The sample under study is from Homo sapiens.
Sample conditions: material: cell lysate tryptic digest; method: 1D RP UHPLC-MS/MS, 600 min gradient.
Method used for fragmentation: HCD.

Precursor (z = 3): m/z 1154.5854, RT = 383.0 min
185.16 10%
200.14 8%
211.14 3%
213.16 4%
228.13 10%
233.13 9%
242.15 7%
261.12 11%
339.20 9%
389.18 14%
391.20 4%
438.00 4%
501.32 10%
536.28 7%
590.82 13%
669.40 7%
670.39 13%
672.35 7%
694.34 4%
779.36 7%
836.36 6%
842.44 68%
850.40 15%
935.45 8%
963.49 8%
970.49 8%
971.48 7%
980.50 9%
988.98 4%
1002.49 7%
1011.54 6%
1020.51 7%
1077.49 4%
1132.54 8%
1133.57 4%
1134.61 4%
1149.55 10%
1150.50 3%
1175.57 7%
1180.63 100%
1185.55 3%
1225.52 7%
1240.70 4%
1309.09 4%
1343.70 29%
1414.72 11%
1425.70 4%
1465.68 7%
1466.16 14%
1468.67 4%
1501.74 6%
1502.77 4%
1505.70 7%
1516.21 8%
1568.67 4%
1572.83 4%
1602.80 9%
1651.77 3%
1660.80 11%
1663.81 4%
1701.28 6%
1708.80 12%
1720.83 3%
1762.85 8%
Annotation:
- y4, 501.32
- y7, 842.44
- y8, 970.49
- y10, 1180.63
- y10^2+, 590.82
- y11, 1343.70
- y11^2+, 672.35
- y12, 1414.72
- y13, 1501.74
- y14, 1602.80
- y15, 1762.85
- y17^2+, 1002.49
- b2, 242.15
- b19-18^2+, 1132.54
- internal-IV-28, 185.16
- internal-LN-28, 200.14
- internal-PL, 211.14
- internal-IV, 213.16
- internal-LN, 228.13
- internal-YP-28, 233.13
- internal-YP, 261.12
- internal-PLQ, 339.20
- internal-PLNPN, 536.28
Proposed peptide: QIVKPLNPNFC(cam)FLQC(cam)TSAYPLQPEDVNLR
Probability correct: 0.90
Calculated monoisotopic mass: 3460.7272 Da | Mass error: +2.1 ppm | Share of listed intensity explained: 58% | Bonds covered: 11 of 28 | Protein: N-acetylneuraminate-9-phosphate synthase (NANS, Q9NR45) | Protein positions: 170-198 | Protein's organism: Homo sapiens | Measured neutral mass: 3460.734 Da | Residues whose order the peaks leave open: Q1-I2, V3-F12, L13-Q14, P20-L21, P23-D25, V26-R29